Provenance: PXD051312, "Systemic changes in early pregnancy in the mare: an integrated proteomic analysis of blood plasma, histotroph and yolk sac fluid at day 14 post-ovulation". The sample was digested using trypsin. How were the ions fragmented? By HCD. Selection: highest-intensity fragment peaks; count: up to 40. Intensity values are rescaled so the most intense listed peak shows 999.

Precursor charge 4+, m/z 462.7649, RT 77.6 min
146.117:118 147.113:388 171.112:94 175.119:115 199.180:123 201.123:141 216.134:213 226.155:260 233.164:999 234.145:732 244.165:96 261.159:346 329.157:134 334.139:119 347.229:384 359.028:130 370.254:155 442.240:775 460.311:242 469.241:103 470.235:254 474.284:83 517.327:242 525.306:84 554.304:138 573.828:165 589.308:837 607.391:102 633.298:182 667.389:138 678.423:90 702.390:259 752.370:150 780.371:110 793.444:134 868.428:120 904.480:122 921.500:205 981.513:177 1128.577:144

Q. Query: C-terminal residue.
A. Lysine, i.e. K.

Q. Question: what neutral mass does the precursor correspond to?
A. In daltons, 1847.030, from (m/z − 1.00728) × 4.

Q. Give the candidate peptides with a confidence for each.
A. LFLGRDPKQDAFLLSK, near certain

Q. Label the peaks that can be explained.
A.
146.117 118 unknown
147.113 388 y1
171.112 94 internal LG
175.119 115 unknown
199.180 123 unknown
201.123 141 internal LS
216.134 213 y2-H2O
226.155 260 internal PK
233.164 999 a2
234.145 732 y2
244.165 96 unknown
261.159 346 b2
329.157 134 internal GRD
334.139 119 internal DAF
347.229 384 y3
359.028 130 unknown
370.254 155 unknown
442.240 775 internal LGRD
460.311 242 y4
469.241 103 internal DPKQ
470.235 254 unknown
474.284 83 internal FLGR
517.327 242 unknown
525.306 84 y9^2
554.304 138 unknown
573.828 165 y10^2
589.308 837 unknown
607.391 102 y5
633.298 182 unknown
667.389 138 unknown
678.423 90 y6
702.390 259 b6
752.370 150 unknown
780.371 110 unknown
793.444 134 y7
868.428 120 unknown
904.480 122 y8-NH3
921.500 205 y8
981.513 177 unknown
1128.577 144 unknown

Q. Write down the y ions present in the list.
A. y1, y2, y3, y4, y5, y6, y7, y8, y9 and y10.

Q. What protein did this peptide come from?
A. Thimet oligopeptidase (THOP1, A0A9L0S214), residues 815 to 830.

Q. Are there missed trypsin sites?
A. No cut occurred after R5 and K8, so the count is 2.

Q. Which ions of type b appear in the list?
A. b2 and b6.